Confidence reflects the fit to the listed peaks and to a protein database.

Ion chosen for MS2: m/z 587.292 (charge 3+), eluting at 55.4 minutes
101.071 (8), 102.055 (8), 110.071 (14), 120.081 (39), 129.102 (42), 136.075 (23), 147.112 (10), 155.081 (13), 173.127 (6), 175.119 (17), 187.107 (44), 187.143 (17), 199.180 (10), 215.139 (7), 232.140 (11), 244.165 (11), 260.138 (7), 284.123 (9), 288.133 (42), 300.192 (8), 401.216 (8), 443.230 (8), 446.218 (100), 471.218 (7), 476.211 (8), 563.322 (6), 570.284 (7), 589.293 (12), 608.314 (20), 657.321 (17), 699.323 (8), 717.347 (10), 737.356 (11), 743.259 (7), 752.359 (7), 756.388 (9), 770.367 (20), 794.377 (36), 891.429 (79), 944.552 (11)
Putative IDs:
#1 [Acetyl]-AK[GG]DVEAVPGEGFQTR (prob. 99%)
Chemical formula: C75H118N22O27; Explained intensity: 53%; Residues the ladder does not order: A1-D3, G11-T14
Peak assignments: 101.071 [imm(Q)]; 102.055 [imm(E)]; 120.081 [imm(F)]; 155.081 [internal-PG]; 175.119 [y1]; 284.123 [internal-PGE]; 446.218 [y8^2]; 471.218 [b3]; 570.284 [b4]; 608.314 [y5]; 699.323 [b5]; 737.356 [y6]; 752.359 [b6-H2O]; 770.367 [b6]; 794.377 [y7]; 891.429 [y8]

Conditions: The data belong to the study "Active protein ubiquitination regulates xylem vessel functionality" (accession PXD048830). Biological source: Arabidopsis thaliana. The sample: material: seedling; treatment: dexamethasone (DEX); dose: 10 uM; time: 6 h; medium: Murashige and Skoog medium; extract: ubiquitin remnant (K-ε-GG) peptide immunoprecipitation. The enzyme used for digestion was trypsin. Note that the data were acquired on Q Exactive Plus with HCD fragmentation.